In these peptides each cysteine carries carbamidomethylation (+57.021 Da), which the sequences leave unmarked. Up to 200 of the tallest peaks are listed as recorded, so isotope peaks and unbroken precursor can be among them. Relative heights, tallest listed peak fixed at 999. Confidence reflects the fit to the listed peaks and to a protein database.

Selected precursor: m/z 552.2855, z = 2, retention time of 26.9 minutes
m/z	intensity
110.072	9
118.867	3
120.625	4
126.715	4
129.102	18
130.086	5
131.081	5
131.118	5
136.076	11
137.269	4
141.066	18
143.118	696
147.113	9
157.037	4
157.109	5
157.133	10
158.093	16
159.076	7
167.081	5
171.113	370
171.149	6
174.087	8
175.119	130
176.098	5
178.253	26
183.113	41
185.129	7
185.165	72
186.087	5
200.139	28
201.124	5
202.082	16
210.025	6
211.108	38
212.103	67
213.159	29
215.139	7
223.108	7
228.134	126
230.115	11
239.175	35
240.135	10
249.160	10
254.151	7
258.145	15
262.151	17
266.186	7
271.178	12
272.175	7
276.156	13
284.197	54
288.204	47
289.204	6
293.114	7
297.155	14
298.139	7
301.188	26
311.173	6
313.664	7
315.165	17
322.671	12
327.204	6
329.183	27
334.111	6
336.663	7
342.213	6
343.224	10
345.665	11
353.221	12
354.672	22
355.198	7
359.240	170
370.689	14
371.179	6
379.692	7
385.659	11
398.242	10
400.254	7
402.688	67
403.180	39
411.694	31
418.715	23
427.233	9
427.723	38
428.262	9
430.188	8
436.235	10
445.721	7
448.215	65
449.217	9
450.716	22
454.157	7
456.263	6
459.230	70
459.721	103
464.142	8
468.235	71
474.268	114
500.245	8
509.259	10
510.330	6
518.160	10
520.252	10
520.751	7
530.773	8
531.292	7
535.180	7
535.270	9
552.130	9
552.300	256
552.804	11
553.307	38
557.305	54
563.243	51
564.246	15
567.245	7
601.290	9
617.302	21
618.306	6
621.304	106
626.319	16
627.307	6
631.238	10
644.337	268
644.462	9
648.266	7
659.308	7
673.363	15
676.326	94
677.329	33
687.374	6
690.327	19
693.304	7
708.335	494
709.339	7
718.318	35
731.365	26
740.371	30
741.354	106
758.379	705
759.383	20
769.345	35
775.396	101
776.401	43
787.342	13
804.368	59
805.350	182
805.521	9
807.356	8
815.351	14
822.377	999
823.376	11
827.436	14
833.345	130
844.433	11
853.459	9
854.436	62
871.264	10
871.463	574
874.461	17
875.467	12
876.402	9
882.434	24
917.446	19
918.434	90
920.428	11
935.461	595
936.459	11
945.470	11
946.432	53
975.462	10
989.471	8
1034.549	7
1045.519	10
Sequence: GTAVVLDGESR
Est. probability: 90%
PTMs: none
Mass error: -4.9 ppm
Backbone bonds with an ion: 8 of 10
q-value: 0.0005
Observed mass: 1102.556 Da
Order not fixed by the main ion series: G1-T2, G8-E9
Explained peaks: [(175.12, "y(1)"), (775.40, "y(7)"), (676.33, "y(6)"), (212.10, "b(3)-H2O"), (448.22, "y(4)"), (563.24, "y(5)"), (776.40, "y(7) 13C"), (677.33, "y(6) 13C"), (329.18, "b(4)"), (301.19, "a(4)"), (141.07, "b(2)-H2O"), (874.46, "y(8)"), (262.15, "y(2)"), (158.09, "y(1)-NH3"), (564.25, "y(5) 13C"), (875.47, "y(8) 13C"), (230.12, "b(3)"), (449.22, "y(4) 13C"), (159.08, "b(2)"), (379.69, "y(7)-NH3^2"), (311.17, "b(4)-H2O"), (131.08, "a(2)"), (157.11, "y(1)-H2O")]

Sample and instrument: Origin (species): Moorella thermoacetica ATCC 39073. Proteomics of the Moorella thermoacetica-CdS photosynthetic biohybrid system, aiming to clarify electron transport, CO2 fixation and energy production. Conditions of this sample: strain: ATCC 39073. Peptides were generated by digestion with trypsin. These are HCD spectra acquired on Orbitrap Fusion Lumos.